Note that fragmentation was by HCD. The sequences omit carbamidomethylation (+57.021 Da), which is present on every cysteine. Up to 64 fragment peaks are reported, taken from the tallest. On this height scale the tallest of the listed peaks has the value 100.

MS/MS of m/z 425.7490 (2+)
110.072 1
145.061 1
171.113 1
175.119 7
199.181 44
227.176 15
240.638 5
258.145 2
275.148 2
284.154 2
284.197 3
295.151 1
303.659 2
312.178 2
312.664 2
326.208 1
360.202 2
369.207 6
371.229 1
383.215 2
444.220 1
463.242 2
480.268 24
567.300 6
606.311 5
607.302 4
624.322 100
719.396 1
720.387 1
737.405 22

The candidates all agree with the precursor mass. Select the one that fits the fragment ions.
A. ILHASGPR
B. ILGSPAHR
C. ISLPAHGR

The answer is ILGSPAHR, option B. b and y ions matched in the spectrum: 6 for A, 14 for B and 3 for C.

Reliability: 99%
Assignments: y6 at 624.322; a2 at 199.181; y4 at 480.268; y7 at 737.405; b2 at 227.176; y1 at 175.119; y7++ at 369.207; y5 at 567.300; y4++ at 240.638; y6-H2O at 606.311; b3 at 284.197; y5++ at 284.154; y7-H2O++ at 360.202; y6++ at 312.664; LGS internal at 258.145; y5-H2O++ at 275.148; y4-NH3 at 463.242; y6-H2O++ at 303.659; y3 at 383.215; y2 at 312.178; y7-H2O at 719.396; y2-NH3 at 295.151; LG internal at 171.113; imm(H) at 110.072; GS internal at 145.061; b4 at 371.229